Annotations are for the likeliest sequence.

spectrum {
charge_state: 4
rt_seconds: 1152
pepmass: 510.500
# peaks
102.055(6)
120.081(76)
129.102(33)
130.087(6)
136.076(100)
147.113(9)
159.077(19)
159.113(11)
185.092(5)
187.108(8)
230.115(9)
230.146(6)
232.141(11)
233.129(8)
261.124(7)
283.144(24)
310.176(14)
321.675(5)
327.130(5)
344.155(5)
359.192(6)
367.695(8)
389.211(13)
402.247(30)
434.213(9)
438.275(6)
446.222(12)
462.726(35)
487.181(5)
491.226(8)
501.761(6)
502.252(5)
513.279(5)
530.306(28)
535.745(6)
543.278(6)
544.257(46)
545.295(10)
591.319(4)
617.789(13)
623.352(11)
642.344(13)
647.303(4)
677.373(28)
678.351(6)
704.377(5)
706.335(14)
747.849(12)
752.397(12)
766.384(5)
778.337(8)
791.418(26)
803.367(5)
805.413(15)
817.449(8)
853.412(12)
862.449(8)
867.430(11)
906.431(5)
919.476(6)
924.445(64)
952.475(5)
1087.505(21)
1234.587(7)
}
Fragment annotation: immonium E at 102.06, immonium F at 120.08, y_1-H2O+ at 129.10, y_1-NH3+ at 130.09, immonium Y at 136.08, y_1+ at 147.11, a_2+ at 159.11, b_2+ at 187.11, int PY-CO at 233.13, int PY at 261.12, y_2+ at 310.18, b_6++ at 321.68, int TKE at 359.19, y_6-H2O++ at 367.70, y_7++ at 434.21, y_3+ at 438.28, int STKE at 446.22, y_8++ at 462.73, y_9-NH3++ at 535.75, y_9++ at 544.26, b_5+ at 545.30, y_10++ at 617.79, y_5+ at 623.35, b_6+ at 642.34, y_16+++ at 647.30, y_12++ at 747.85, y_6+ at 752.40, y_13-H2O++ at 803.37, b_7+ at 805.41, y_7+ at 867.43, y_8-H2O+ at 906.43, y_8+ at 924.45, b_8+ at 952.48, y_9+ at 1087.51, y_10+ at 1234.59
Best match: VSTKEPYFYGDENAKYK (0.99)
Molecular formula: C94H135N21O30
Theoretical neutral mass: 2037.9684 Da
Matched intensity: 66%
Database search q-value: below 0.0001
Protein match: Carbamoyl phosphate synthase small chain (carA, F0RF20)
Probably mixed in: TGANFQGIGR (2+), giving b_2+ at 159.08, b_3+ at 230.12, y_2+ at 232.14, b_4+ at 344.16, y_4+ at 402.25, b_5+ at 491.23, y_5+ at 530.31, y_6+ at 677.37, y_7+ at 791.42, y_8+ at 862.45, y_9+ at 919.48

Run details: The study covers Cellulophaga lytica and Pseudosulfitobacter pseudonitzschiae. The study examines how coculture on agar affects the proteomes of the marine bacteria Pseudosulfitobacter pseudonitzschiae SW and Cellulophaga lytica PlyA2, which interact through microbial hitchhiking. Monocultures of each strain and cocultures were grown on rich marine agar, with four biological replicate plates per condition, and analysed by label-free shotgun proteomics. Sample details: material: cells from agar colonies; medium: RMAR agar (1.2% agar). The digestion used trypsin. Mass spectrometer: Orbitrap Exploris 480. Fragmentation method: HCD.